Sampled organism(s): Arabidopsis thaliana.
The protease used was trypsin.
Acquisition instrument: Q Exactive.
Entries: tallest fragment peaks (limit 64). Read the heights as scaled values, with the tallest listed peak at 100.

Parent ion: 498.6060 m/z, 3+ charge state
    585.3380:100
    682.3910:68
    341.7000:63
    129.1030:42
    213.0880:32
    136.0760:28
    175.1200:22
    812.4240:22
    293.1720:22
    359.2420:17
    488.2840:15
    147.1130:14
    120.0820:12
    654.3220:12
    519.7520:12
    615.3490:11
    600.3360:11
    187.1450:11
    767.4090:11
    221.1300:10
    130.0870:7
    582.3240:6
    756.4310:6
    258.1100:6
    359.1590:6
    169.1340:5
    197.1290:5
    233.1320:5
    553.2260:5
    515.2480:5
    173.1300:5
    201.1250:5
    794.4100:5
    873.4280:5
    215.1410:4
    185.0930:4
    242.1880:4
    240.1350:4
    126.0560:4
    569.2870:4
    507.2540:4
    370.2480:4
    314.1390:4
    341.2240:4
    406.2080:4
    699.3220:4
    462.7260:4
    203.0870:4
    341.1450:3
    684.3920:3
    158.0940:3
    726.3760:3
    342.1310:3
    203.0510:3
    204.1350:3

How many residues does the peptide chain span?
13 amino acid residues.

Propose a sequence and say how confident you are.
LKQETPDPPEALR
ID confidence: near certain, 98%
Competing matches: n/a

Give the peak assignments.
y1-17 = 158.0940, y1 = 175.1200, PD-28 internal = 185.0930, PD internal = 213.0880, b2 = 242.1880, QE internal = 258.1100, y5^2 = 293.1720, TPD internal = 314.1390, QET-18 internal = 341.1450, y6^2 = 341.7000, QET internal = 359.1590, y3 = 359.2420, b3 = 370.2480, y4 = 488.2840, b5-18 = 582.3240, y5 = 585.3380, b5 = 600.3360, y6 = 682.3910, b7-18 = 794.4100, b7 = 812.4240

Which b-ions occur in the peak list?
b2, b3, b5 and b7.

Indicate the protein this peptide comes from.
Presequence protease 1, chloroplastic/mitochondrial (PREP1, Q9LJL3), residues 608 to 620 (other genes whose proteins hold it: 3).

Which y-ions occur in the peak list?
y1, y3, y4, y5 and y6.